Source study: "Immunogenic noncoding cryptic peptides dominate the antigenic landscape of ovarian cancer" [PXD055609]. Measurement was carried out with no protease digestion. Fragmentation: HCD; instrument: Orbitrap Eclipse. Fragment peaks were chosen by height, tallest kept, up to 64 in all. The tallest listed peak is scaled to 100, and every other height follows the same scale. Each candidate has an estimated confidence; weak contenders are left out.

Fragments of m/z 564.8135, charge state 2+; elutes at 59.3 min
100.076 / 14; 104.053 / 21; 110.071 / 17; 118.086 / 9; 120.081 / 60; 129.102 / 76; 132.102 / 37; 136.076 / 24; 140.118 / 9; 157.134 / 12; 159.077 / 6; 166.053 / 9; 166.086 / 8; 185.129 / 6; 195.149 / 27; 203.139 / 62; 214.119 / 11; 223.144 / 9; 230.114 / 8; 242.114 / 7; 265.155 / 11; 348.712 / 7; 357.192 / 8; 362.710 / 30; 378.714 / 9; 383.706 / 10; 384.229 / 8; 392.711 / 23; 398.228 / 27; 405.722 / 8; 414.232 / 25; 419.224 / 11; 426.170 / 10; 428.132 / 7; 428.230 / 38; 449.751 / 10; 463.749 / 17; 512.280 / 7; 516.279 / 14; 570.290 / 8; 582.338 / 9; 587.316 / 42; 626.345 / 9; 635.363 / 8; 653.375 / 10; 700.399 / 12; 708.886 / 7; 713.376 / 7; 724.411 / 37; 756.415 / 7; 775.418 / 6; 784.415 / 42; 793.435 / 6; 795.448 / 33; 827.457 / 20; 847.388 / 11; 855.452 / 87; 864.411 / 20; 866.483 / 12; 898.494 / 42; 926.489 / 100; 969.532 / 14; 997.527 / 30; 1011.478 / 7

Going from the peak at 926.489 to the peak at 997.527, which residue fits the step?
Between the peaks lies a gap of 71.038, matching alanine (A), for which the residue mass is 71.037.

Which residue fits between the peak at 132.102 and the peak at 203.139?
The spacing comes out at 71.037. That corresponds to alanine (A), residue mass 71.037.

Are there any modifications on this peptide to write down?
No reportable modification.

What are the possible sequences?
MPRQLSAAAAL
Reliability: near certain

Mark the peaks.
926.49	b9
855.45	b8
203.14	y2
898.49	a9
784.42	b7
428.23	b8(2+)
132.10	y1
997.53	b10
392.71	b7(2+)
104.05	M immonium
827.46	a8
463.75	b9(2+)
969.53	a10
214.12	int AAA
419.22	b8-18(2+)
383.71	b7-18(2+)
653.38	int PRQLSA
626.35	b5
582.34	int PRQLS
357.19	b6(2+)
230.11	int SAA
756.42	a7
713.38	b6
185.13	y2-18

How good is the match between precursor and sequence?
From the calculated m/z, 564.8133, an error of +0.3 ppm follows.